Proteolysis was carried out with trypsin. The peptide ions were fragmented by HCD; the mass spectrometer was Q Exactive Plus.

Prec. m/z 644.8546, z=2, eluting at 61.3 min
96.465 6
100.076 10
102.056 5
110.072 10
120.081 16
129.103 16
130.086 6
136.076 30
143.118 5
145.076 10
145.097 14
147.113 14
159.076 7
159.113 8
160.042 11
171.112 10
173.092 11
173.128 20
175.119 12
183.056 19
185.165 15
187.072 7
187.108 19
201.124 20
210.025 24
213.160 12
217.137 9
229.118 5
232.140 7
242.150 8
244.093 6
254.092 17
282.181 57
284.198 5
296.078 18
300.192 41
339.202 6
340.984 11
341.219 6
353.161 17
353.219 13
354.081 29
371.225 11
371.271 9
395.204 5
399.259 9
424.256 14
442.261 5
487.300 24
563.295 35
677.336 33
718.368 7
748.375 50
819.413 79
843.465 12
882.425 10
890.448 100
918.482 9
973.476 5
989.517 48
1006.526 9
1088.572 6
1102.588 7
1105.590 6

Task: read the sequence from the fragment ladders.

The precursor at m/z 644.8546 with charge 2+ has a neutral mass of 1287.695 Da.

y series | from C-terminus | start H2O + H+ (19.018):
y1 175.119: +156.101 = R
y2 232.140: +57.021 = G
y3 395.204: +163.064 = Y
y5 563.295: +168.091 = a gap consistent with A + P
y6 677.336: +114.041 = N
y7 748.375: +71.039 = A
y8 819.413: +71.038 = A
y9 890.448: +71.035 = A
y10 989.517: +99.069 = V
y11 1102.588: +113.071 = L/I
Last y ion to MH+: 186.11 = a gap consistent with S + V

b series | from N-terminus | start H+ (1.007):
b2 187.108: +186.101 = a gap consistent with S + V
b3 300.192: +113.084 = L/I
b4 399.259: +99.067 = V

Result: <gap 186.101>LVAAAN<gap 168.091>YGR, incomplete where a mass is shown. Mass does not tell L from I, so L stands for either.

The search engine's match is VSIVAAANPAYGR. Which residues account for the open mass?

Gap 186.101 -> VS (186.100)
Gap 168.091 -> PA (168.090)
The peptide's calculated mass is 1287.694 Da.

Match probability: 0.99
Assignments: y(9) 890.45 | y(8) 819.41 | b(3)-H2O 282.18 | y(7) 748.38 | y(10) 989.52 | b(3) 300.19 | y(5) 563.30 | y(6) 677.34 | Y immonium 136.08 | internal-SI 201.12 | internal-SI-CO 173.13 | b(2) 187.11 | internal-IV-CO 185.17 | internal-IV 213.16 | y(1) 175.12 | internal-VA 171.11 | b(4) 399.26 | a(2) 159.11 | internal-VAA 242.15 | y(11) 1102.59 | y(2) 232.14 | internal-VA-CO 143.12 | internal-IVA 284.20 | y(3) 395.20